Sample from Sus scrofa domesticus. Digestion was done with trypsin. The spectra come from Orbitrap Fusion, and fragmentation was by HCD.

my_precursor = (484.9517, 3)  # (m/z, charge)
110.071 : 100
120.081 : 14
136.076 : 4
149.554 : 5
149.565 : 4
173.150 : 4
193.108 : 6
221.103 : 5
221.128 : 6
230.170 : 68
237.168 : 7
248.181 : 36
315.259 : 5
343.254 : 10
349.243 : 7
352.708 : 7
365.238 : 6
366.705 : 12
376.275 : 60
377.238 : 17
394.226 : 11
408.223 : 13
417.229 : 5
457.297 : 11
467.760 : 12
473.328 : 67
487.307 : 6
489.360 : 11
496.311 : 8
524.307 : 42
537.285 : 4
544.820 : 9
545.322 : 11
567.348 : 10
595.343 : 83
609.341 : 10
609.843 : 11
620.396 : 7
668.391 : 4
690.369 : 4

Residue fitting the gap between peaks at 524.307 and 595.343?
That is a gap of 71.036, so it matches alanine (A) (residue mass 71.037).

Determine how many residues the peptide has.
Number of residues: 8.

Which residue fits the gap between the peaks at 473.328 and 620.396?
It works out to 147.068, which fits phenylalanine (F) (residue mass 147.068).

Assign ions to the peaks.
y1 376.275 | y2 473.328 | y2^2 237.168 | y3 620.396 | b1 377.238 | b2 524.307 | b3 595.343 | b4^2 366.705 | b5^2 417.229 | b5-H2O^2 408.223 | a1 349.243 | a2 496.311 | a3 567.348 | immonium H 110.071 | immonium F 120.081 | whole tag 230.170

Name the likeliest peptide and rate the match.
[TMT6plex]-FFAHTFPK[TMT6plex], probability 99%

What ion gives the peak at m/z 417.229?
Ion b5^2 is the peak at m/z 417.229: the first 5 residues (FFAHT), charge 2+.